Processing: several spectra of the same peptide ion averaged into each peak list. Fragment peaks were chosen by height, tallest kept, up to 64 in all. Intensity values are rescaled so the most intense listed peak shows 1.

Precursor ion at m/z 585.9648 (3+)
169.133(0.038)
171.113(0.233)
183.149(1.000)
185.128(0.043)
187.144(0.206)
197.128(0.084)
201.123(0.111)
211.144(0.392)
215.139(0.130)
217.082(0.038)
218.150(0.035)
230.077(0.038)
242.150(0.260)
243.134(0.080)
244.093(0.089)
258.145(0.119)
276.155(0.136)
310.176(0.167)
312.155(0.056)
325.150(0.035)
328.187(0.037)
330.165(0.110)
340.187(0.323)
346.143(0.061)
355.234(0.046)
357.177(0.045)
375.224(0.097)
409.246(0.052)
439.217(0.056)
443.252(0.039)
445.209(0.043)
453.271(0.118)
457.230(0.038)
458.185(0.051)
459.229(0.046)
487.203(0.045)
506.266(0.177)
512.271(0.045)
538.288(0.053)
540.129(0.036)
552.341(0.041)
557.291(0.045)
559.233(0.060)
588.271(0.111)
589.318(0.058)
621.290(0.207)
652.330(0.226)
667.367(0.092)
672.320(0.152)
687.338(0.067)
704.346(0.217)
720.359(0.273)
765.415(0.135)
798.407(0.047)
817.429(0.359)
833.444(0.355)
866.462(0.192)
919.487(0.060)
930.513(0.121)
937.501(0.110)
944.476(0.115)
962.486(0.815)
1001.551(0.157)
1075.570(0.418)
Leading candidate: ITDLNDFATINEVYK [0.99]
Mods: none; Formula: C79H122N18O27; Calculated mass: 1754.8727 Da; Bond coverage: 12 of 14; Source protein: Putative reactive intermediate deaminase TdcF (tdcF, P0AGL2); Species: Escherichia coli
Peaks accounted for:
169.133(0.038) "?"
171.113(0.233) "?"
183.149(1.000) "?"
185.128(0.043) "?"
187.144(0.206) "a2"
197.128(0.084) "b2-H2O"
201.123(0.111) "?"
211.144(0.392) "?"
215.139(0.130) "b2"
217.082(0.038) "?"
218.150(0.035) "?"
230.077(0.038) "?"
242.150(0.260) "?"
243.134(0.080) "?"
244.093(0.089) "?"
258.145(0.119) "?"
276.155(0.136) "?"
310.176(0.167) "y2"
312.155(0.056) "b3-H2O"
325.150(0.035) "?"
328.187(0.037) "?"
330.165(0.110) "b3"
340.187(0.323) "?"
346.143(0.061) "?"
355.234(0.046) "?"
357.177(0.045) "?"
375.224(0.097) "?"
409.246(0.052) "y3"
439.217(0.056) "?"
443.252(0.039) "b4"
445.209(0.043) "?"
453.271(0.118) "?"
457.230(0.038) "?"
458.185(0.051) "?"
459.229(0.046) "?"
487.203(0.045) "?"
506.266(0.177) "?"
512.271(0.045) "?"
538.288(0.053) "y4"
540.129(0.036) "?"
552.341(0.041) "?"
557.291(0.045) "b5"
559.233(0.060) "?"
588.271(0.111) "?"
589.318(0.058) "?"
621.290(0.207) "?"
652.330(0.226) "y5"
667.367(0.092) "?"
672.320(0.152) "b6"
687.338(0.067) "?"
704.346(0.217) "?"
720.359(0.273) "?"
765.415(0.135) "y6"
798.407(0.047) "?"
817.429(0.359) "?"
833.444(0.355) "?"
866.462(0.192) "y7"
919.487(0.060) "y8-H2O"
930.513(0.121) "?"
937.501(0.110) "y8"
944.476(0.115) "?"
962.486(0.815) "?"
1001.551(0.157) "?"
1075.570(0.418) "?"

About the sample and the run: Material from Escherichia coli was analysed. Precursors were fragmented using HCD.